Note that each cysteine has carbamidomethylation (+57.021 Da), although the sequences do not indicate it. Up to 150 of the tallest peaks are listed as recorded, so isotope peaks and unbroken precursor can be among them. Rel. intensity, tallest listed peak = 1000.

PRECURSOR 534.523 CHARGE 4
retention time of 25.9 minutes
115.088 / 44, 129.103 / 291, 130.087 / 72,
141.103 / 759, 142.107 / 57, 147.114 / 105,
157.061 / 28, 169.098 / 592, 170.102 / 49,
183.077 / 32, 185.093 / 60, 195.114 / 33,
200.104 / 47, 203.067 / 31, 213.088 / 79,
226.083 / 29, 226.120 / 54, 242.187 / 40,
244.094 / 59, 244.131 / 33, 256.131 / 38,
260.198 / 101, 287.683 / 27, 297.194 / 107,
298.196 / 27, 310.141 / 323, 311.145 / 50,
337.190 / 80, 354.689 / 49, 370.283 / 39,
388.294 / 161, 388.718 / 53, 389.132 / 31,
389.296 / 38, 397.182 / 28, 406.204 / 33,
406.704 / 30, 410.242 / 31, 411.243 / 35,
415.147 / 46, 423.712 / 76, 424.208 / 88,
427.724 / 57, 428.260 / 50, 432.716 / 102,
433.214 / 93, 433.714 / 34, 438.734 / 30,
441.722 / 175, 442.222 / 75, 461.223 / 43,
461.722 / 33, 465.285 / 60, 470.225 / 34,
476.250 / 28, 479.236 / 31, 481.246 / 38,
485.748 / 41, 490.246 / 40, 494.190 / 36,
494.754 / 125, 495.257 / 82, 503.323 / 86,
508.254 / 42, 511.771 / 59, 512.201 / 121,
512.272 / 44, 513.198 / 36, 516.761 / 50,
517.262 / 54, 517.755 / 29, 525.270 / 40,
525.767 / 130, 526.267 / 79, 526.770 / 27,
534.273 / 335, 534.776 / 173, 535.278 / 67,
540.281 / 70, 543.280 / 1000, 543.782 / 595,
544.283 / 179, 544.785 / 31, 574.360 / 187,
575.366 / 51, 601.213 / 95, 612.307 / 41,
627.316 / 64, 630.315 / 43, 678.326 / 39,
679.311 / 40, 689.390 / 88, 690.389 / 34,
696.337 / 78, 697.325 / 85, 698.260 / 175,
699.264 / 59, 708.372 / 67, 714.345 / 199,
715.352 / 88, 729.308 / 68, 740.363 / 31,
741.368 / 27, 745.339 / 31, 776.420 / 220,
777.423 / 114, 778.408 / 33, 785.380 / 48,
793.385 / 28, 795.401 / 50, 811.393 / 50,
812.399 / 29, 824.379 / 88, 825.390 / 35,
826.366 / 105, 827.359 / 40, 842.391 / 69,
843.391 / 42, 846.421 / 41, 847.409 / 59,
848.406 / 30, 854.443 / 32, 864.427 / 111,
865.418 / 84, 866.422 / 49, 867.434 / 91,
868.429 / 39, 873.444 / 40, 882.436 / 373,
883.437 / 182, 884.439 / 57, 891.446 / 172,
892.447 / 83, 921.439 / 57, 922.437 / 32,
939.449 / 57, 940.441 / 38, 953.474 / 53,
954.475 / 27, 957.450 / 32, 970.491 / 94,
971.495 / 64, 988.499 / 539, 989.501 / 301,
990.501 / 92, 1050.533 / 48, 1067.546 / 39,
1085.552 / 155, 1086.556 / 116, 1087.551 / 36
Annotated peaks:
| m/z | ion |
|---|---|
| 147.114 | y1+ +K |
| 260.198 | y2+ +L |
| 388.294 | y3+ +K |
| 503.323 | y4+ +D |
| 574.360 | y5+ +A |
| 287.683 | y5++ |
| 689.390 | y6+ +D |
| 776.420 | y7+ +S |
| 891.446 | y8+ +D |
| 988.499 | y9+ +P |
| 494.754 | y9++ |
| 1085.552 | y10+ +P |
| 543.280 | y10++ |
| 169.098 | b2+ +PA |
| 337.190 | b4+ +PA |
| 465.285 | b5+ +K |
| 708.372 | b7+ +NE |
| 354.689 | b7++ |
| 795.401 | b8+ +S |
| 882.436 | b9+ +S |
| 441.722 | b9++ |
| 490.246 | b10++ +P |
| 1050.533 | b11+ +A |
| 525.767 | b11++ |
| 129.103 | y1-H2O+ |
| 130.087 | y1-NH3+ |
| 242.187 | y2-H2O+ |
| 370.283 | y3-H2O+ |
| 873.444 | y8-H2O+ |
| 970.491 | y9-H2O+ |
| 485.748 | y9-H2O++ |
| 1067.546 | y10-H2O+ |
| 864.427 | b9-H2O+ |
| 865.418 | b9-NH3+ |
| 432.716 | b9-H2O++ |
| 481.246 | b10-H2O++ |
| 516.761 | b11-H2O++ |
| 141.103 | a2+ |
| 854.443 | a9+ |
| 185.093 | SP internal |
| 195.114 | PP internal |
| 203.067 | DS internal |
| 213.088 | PD internal |
| 226.083 | NE-H2O internal |
| 244.094 | NE internal |
| 244.131 | DK internal |
| 256.131 | SPA internal |
| 297.194 | PAK internal |
| 310.141 | PPD internal |
| 389.132 | DSDA internal |
| 415.147 | PDSD internal |
| 512.201 | PPDSD internal |
| 540.281 | PAKNE internal |
| 601.213 | PDSDAD internal |
| 627.316 | PAKNES internal |
| 142.107 | a2+ iso1 |
| 170.102 | b2+ iso1 |
| 298.196 | PAK internal iso1 |
| 311.145 | PPD internal iso1 |
| 389.296 | y3+ iso1 |
| 433.214 | b9-H2O++ iso1 |
| 433.714 | b9-H2O++ iso2 |
| 442.222 | b9++ iso1 |
| 495.257 | y9++ iso1 |
| 517.262 | b11-H2O++ iso1 |
| 526.267 | b11++ iso1 |
| 526.770 | b11++ iso2 |
| 543.782 | y10++ iso1 |
| 544.283 | y10++ iso2 |
| 544.785 | y10++ iso3 |
| 575.366 | y5+ iso1 |
| 690.389 | y6+ iso1 |
| 777.423 | y7+ iso1 |
| 866.422 | b9-NH3+ iso1 |
| 883.437 | b9+ iso1 |
| 884.439 | b9+ iso2 |
| 892.447 | y8+ iso1 |
| 971.495 | y9-H2O+ iso1 |
| 989.501 | y9+ iso1 |
| 990.501 | y9+ iso2 |
| 1086.556 | y10+ iso1 |
| 1087.551 | y10+ iso2 |
First choice: PAPAKNESSPAPPDSDADKLK
Assignment confidence: very high, 99%
Other candidates: none
PTMs: none; Formula: C91H147N25O34; Calculated mass: 2134.0542 Da; Source protein: Nonsense-mediated mRNA decay factor SMG8 (SMG8, Q8ND04); Location: 660-680; Precursor neutral mass: 2134.063 Da

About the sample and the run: Source species: Homo sapiens. Fragmented using HCD.